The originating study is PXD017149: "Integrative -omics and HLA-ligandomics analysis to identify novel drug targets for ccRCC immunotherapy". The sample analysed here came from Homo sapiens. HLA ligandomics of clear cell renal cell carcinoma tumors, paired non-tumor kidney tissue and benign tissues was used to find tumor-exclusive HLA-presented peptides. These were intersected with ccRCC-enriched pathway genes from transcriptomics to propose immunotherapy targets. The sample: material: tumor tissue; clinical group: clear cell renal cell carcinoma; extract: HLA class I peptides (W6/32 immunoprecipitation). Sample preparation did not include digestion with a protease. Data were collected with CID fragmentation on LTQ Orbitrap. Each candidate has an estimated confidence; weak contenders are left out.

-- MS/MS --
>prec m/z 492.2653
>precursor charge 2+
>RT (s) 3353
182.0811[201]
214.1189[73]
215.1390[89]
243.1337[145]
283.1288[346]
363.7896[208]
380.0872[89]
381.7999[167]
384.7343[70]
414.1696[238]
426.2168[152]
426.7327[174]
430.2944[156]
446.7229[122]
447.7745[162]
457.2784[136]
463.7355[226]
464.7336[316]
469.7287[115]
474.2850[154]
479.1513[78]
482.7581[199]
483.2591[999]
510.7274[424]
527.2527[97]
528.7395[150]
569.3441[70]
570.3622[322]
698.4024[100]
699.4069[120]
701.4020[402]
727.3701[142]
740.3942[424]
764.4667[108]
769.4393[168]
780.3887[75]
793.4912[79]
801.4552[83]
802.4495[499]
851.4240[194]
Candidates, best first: {"GAKISIMTY": "secure"}
Chemical formula: C44H74N10O13S
Calculated mass: 982.5158 Da
Mass error: +0.3 ppm
Bonds covered: 5 of 8
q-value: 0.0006
From protein: DNA dC->dU-editing enzyme APOBEC-3G (APOBEC3G, Q9HC16)
Location: 332-340
Organism: Homo sapiens
Annotation: 182.0811 = y(1), 283.1288 = y(2), 414.1696 = y(3), 457.2784 = b(5), 483.2591 = precursor-H2O++, 527.2527 = y(4), 570.3622 = b(6), 701.4020 = b(7), 727.3701 = y(6), 802.4495 = b(8)